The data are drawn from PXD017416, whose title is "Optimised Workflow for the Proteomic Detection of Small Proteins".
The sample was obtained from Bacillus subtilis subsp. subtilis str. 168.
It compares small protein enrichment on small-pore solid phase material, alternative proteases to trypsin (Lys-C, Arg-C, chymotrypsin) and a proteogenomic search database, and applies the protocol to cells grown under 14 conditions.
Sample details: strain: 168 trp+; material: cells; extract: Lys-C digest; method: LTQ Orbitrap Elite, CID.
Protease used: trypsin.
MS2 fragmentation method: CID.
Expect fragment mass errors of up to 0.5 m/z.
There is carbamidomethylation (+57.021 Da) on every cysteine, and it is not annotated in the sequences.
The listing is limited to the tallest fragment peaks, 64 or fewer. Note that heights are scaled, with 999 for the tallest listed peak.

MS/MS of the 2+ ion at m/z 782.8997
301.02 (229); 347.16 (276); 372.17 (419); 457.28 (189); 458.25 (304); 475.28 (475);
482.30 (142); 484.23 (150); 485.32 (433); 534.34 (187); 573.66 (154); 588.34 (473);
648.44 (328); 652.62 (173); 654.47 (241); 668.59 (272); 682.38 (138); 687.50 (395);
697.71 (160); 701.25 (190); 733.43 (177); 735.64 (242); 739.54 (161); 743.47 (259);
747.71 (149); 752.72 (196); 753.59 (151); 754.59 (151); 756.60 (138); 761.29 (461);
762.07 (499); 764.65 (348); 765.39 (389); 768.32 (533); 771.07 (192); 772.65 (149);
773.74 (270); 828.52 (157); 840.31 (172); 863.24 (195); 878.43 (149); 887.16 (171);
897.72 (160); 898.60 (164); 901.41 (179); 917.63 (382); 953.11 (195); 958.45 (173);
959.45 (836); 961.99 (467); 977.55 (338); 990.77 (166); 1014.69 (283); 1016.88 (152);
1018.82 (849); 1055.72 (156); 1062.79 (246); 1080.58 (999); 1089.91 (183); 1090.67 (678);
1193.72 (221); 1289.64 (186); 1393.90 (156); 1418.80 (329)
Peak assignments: 1080.58 y9; 959.45 b8-H2O; 1090.67 b9; 475.28 y4; 588.34 y5; 485.32 b4; 372.17 b3; 687.50 y6; 917.63 y8; 977.55 b8; 1418.80 b12; 648.44 b5; 347.16 y3; 301.02 b2; 1193.72 y10; 457.28 a4 or y4-H2O; 1289.64 b11; 697.71 y12++; 1393.90 y12; 878.43 b7
Assignment: (carb)-QEAIYETVLQAEK
ID confidence: high
Elemental formula: C68H109N17O25; Precursor mass error: +4.3 ppm; Bond coverage: 11 of 12; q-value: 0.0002; Precursor neutral mass: 1563.785 Da; Residues whose order the peaks leave open: E6-T7